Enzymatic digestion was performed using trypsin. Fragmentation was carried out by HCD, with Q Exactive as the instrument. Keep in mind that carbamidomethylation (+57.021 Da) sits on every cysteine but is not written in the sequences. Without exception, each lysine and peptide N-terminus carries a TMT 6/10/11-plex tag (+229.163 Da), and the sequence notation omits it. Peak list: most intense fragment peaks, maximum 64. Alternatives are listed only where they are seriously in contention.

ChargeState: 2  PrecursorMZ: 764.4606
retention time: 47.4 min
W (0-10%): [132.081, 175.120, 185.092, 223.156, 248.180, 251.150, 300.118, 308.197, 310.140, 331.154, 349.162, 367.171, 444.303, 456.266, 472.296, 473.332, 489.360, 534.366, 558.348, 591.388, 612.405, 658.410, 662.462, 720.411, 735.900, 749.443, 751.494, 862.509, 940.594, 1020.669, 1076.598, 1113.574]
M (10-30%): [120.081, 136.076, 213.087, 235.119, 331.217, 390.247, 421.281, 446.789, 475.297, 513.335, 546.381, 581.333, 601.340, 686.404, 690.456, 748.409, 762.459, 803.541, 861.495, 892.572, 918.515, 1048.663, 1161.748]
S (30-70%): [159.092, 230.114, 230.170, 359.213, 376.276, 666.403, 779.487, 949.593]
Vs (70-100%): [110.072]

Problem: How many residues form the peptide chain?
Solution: 12 amino acid residues.

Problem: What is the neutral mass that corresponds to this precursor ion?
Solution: Take the m/z, subtract 1.00728, multiply what remains by 2, and you get 1526.907 Da.

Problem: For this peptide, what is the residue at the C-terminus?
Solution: Residue: asparagine (N).

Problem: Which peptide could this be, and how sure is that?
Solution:
1. EPPLLLGVLHPN	99%

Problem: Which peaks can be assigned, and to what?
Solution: 230.114 y2 +PN, 367.171 y3 +H, 862.509 y8, 359.213 b1 +E, 456.266 b2 +P, 666.403 b4 +PL, 779.487 b5 +L, 892.572 b6 +L, 949.593 b7 +G, 1048.663 b8 +V, 1161.748 b9 +L, 213.087 y2-NH3, 349.162 y3-H2O, 331.217 a1, 751.494 a5, 1020.669 a8, 223.156 int. LH-CO, 235.119 int. HP, 251.150 int. LH, 308.197 int. PPL, 421.281 int. PPLL, 534.366 int. PPLLL, 591.388 int. PPLLLG, 110.072 imm H, 230.170 whole tag

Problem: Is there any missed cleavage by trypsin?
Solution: There are none.

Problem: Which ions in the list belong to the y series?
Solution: y2, y3 and y8.

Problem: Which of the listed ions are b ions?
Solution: b1, b2, b4, b5, b6, b7, b8 and b9.

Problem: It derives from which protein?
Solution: Adipocyte plasma membrane-associated protein (APMAP, Q9HDC9), residues 74 to 85.